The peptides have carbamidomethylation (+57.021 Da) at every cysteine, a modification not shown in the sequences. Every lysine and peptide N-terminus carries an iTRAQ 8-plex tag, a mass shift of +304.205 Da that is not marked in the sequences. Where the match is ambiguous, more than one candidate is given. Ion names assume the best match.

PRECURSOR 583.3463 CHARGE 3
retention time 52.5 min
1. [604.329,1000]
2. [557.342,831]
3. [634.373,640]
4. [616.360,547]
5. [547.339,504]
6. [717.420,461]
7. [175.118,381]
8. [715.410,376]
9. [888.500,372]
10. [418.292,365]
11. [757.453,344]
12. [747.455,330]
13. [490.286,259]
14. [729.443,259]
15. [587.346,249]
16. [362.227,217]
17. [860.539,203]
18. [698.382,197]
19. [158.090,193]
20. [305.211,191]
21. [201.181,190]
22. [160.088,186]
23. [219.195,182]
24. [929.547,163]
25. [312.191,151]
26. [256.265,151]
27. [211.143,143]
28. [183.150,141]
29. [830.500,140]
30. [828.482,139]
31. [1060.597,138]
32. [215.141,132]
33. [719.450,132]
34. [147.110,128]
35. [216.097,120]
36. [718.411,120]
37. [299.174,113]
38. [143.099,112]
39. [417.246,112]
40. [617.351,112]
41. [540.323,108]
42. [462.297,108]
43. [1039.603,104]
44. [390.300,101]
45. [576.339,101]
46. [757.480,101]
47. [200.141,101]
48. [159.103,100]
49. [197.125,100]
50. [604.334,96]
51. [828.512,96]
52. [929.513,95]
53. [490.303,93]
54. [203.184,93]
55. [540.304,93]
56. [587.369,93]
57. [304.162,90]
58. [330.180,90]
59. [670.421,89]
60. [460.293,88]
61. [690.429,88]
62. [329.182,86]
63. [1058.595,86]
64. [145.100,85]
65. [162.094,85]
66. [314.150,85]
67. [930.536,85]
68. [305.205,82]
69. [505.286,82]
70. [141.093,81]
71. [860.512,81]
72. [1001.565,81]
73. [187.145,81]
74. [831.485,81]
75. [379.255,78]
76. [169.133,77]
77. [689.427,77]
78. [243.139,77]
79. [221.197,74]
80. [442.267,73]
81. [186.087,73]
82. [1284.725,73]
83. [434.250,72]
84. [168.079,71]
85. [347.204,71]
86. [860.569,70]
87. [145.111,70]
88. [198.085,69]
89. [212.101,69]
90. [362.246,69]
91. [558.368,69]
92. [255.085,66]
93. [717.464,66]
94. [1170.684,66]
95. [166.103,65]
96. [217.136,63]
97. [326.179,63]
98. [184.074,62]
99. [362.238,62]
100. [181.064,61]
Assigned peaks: {"y5": 557.342, "b3": 634.373, "b3-H2O": 616.360, "b2": 547.339, "y1": 175.118, "y8": 888.500, "b1": 418.292, "y7": 757.453, "b4": 747.455, "b4-H2O": 729.443, "b5": 860.539, "y1-NH3": 158.090, "cleaved tag": 305.211, "PLT internal": 312.191, "b7-H2O": 1060.597, "y5-NH3": 540.323, "a1": 390.300, "y3-NH3": 330.180, "y6": 670.421, "y4": 460.293, "y9": 1001.565, "y3": 347.204}
Putative peptide: IESILMSLPLTAR
Certainty: 99%
Formula: C71[13C]7H138N19[15N]O22S; Precursor mass error: -2.8 ppm; Matched intensity: 39%; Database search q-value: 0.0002; Protein: Oxygen-dependent coproporphyrinogen-III oxidase, mitochondrial (Cpox, P36552); Position in protein: 403-415; Protein's organism: Mus musculus; Observed mass: 1747.017 Da; Residues whose order the peaks leave open: T11-A12

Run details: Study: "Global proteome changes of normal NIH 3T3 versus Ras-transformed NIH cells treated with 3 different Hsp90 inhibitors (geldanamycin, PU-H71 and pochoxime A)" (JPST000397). The sample derives from Mus musculus. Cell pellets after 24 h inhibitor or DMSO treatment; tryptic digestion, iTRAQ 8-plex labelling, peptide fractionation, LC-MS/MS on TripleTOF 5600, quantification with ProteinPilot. Experimental condition: material: cultured fibroblast cells; time: 24 h treatment; medium: DMEM with 10% fetal bovine serum; mixed in run: normal NIH-3T3 and Ras-transformed NIH-3T3 cells treated with vehicle (DMSO), geldanamycin, PU-H71 or pochoxime A. Enzymatic digestion was performed using trypsin. These spectra were measured on TripleTOF 5600.